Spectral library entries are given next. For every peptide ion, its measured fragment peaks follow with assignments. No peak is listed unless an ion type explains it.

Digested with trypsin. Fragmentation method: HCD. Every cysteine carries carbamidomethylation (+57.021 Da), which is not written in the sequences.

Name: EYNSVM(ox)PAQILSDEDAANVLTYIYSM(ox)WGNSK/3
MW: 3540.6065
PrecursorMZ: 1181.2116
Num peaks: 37
214.118 10 internal NV
234.144 14 y2
265.120 18 a2
297.156 31 internal PAQ
348.188 31 y3
389.146 20 b3-H2O
405.209 37 y4
407.157 9 b3
410.238 31 internal PAQI
444.194 15 internal M(ox)PAQ
447.137 16 internal SDED
448.186 18 internal NSVM(ox)
476.178 33 b4-H2O
523.323 9 internal PAQIL
575.246 45 b5-H2O
591.290 65 y5
593.259 25 b5
712.300 9 a6
722.281 41 b6-H2O
723.274 34 b6-NH3
738.328 20 y6
740.287 50 b6
761.353 36 y7-CH4SO
825.355 69 y7
924.422 46 y8-CH4SO
988.418 100 y8
1036.451 21 b9
1101.504 63 y9
1149.521 25 b10
1245.597 9 b11-NH3
1262.612 16 b11
1264.565 62 y10
1301.614 42 y11-CH4SO
1365.613 73 y11
1414.704 37 y12-CH4SO
1478.700 68 y12
1691.823 8 y14
Match confidence: high

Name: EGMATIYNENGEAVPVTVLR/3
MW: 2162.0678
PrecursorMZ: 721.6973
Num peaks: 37
169.134 7 internal VP-CO
175.119 4 y1
187.071 6 b2
197.128 4 internal VP
201.123 2 internal VT
244.092 2 internal NE
258.108 2 internal GEA
271.177 2 y2-NH3
278.112 2 internal YN
280.165 2 internal PVT-H2O
298.176 4 internal PVT
300.101 6 b3-H2O
301.111 2 internal ENG
318.112 3 b3
342.723 13 y6^2
387.270 2 y3
389.147 1 b4
397.244 2 internal VPVT
407.155 2 internal YNE
472.186 6 b5-H2O
488.318 13 y4
490.195 2 b5
585.271 7 b6-H2O
587.386 7 y5
603.279 2 b6
667.415 4 y6-NH3
684.439 100 y6
748.335 2 b7-H2O
766.340 2 b7
783.507 8 y7
854.547 14 y8
983.588 3 y9
991.413 2 b9-H2O
1040.606 4 y10
1154.656 2 y11
1155.661 2 y11+i
1163.474 2 b11-NH3
Match confidence: high

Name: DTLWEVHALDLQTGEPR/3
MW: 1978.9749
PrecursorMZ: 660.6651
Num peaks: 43
159.091 35 Imm-W
175.119 15 y1
189.087 45 a2
199.071 24 b2-H2O
209.103 16 internal HA
217.081 42 b2
237.134 13 internal VH
255.145 18 y2-NH3
272.171 100 y2
288.132 7 internal WE-CO
300.173 12 internal LW
308.170 9 internal VHA
312.155 40 b3-H2O
316.128 19 internal WE
330.167 9 b3
348.165 9 internal EVH-H2O
366.177 14 internal EVH
429.214 12 internal LWE
437.214 27 internal EVHA
458.235 44 y4
552.253 10 internal WEVH
559.283 93 y5
618.817 37 y11^2
668.354 11 y12^2
669.334 13 y6-H2O
670.313 14 y6-NH3
687.340 47 y6
724.367 8 y13-NH3^2
732.876 8 y13^2
800.426 42 y7
817.402 19 y14-NH3^2
825.914 26 y14^2
826.414 30 y14^2+i
915.450 42 y8
952.451 15 b8
1010.516 7 y9-H2O
1028.535 44 y9
1065.541 8 b9
1081.558 9 y10-H2O
1082.550 11 y10-NH3
1099.572 65 y10
1180.557 24 b10
1236.633 25 y11
Match confidence: high